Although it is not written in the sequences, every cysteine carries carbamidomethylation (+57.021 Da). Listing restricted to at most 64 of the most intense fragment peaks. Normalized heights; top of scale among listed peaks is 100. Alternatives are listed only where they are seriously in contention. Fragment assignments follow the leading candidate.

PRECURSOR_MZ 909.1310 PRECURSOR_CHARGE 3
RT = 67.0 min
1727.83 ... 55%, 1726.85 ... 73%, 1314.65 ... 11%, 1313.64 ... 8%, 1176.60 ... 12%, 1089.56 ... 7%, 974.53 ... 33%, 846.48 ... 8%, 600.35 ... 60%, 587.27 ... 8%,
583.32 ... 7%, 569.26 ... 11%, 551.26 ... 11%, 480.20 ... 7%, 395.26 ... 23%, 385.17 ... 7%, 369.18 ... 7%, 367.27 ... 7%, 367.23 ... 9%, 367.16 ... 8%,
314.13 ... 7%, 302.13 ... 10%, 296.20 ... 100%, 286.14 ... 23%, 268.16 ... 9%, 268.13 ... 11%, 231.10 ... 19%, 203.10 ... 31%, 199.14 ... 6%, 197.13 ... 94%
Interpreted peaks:
y5	600.35
y7 +FV	846.48
y9 +GA	974.53
y10 +D	1089.56
y11 +S	1176.60
y12 +H	1313.64
y17	1726.85
b2 +TT	203.10
y5-NH3	583.32
b3-H2O	286.14
b6-H2O	587.27
internal-APV	268.16
internal-PVV	296.20
internal-TEA	302.13
internal-PVVV	395.26
internal-PGSTAH	551.26
y12 M+1	1314.65
Rank 1: TTTTEAPVVVPGSTAHSDGAFVPVQTR
Confidence in the match: probable, 90%
Chemical formula: C118H189N33O41
Calculated monoisotopic mass: 2724.3719 Da
Mass error: -0.3 ppm
Matched intensity: 64%
Order taken from the database: T3-V10, P11-A15, G19-A20, F21-V22, P23-R27

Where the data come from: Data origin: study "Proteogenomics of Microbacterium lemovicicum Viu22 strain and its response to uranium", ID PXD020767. Sample species: Microbacterium sp. LEw-1055. Conditions of this sample: strain: Viu22. Proteins were proteolysed with trypsin. The experiment used Q Exactive HF as its mass spectrometer.